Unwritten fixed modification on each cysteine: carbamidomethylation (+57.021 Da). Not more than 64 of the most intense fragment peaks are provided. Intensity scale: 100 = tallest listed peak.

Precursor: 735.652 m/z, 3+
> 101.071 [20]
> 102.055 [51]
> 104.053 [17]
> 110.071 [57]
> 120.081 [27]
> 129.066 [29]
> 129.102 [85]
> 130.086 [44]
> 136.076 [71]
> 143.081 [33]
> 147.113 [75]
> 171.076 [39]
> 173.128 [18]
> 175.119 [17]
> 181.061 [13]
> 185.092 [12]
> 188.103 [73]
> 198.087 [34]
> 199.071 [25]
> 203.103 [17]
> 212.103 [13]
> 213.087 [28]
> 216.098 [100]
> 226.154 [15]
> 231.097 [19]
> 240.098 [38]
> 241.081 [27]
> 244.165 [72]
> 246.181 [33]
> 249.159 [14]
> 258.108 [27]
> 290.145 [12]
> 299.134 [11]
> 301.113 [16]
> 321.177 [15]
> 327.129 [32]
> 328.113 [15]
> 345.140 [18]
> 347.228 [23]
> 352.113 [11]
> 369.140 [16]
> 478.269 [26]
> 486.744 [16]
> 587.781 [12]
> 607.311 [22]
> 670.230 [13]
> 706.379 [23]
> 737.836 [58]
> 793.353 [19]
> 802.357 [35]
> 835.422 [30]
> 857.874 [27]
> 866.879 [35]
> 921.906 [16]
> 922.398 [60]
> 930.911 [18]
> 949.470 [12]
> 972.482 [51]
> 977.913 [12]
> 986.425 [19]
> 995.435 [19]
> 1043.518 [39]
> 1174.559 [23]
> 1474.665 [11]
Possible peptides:
1. NTEQEEGNEMAHEVEMTVK | 0.99
PTMs: none | Theoretical neutral mass: 2203.9362 Da | Cleavages seen: 15 of 18 | Observed mass: 2203.934 Da
Fragment matches:
147.113: y1
246.181: y2
347.228: y3
478.269: y4
607.311: y5
706.379: y6
835.422: y7
972.482: y8
486.744: y8²⁺
1043.518: y9
1174.559: y10
587.781: y10²⁺
1474.665: y13
737.836: y13²⁺
802.357: y14²⁺
866.879: y15²⁺
930.911: y16²⁺
995.435: y17²⁺
216.098: b2
345.140: b3
129.102: y1-H2O
130.086: y1-NH3
793.353: y14-H2O²⁺
857.874: y15-H2O²⁺
921.906: y16-H2O²⁺
922.398: y16-NH3²⁺
986.425: y17-H2O²⁺
198.087: b2-H2O
199.071: b2-NH3
327.129: b3-H2O
328.113: b3-NH3
188.103: a2
203.103: int. TE-CO
213.087: int. TE-H2O
231.097: int. TE
240.098: int. EQ-H2O
258.108: int. EQ
301.113: int. EGN
101.071: immonium Q
102.055: immonium E
104.053: immonium M
110.071: immonium H

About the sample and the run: Digestion enzyme: trypsin. Analysis was carried out on Q Exactive HF-X.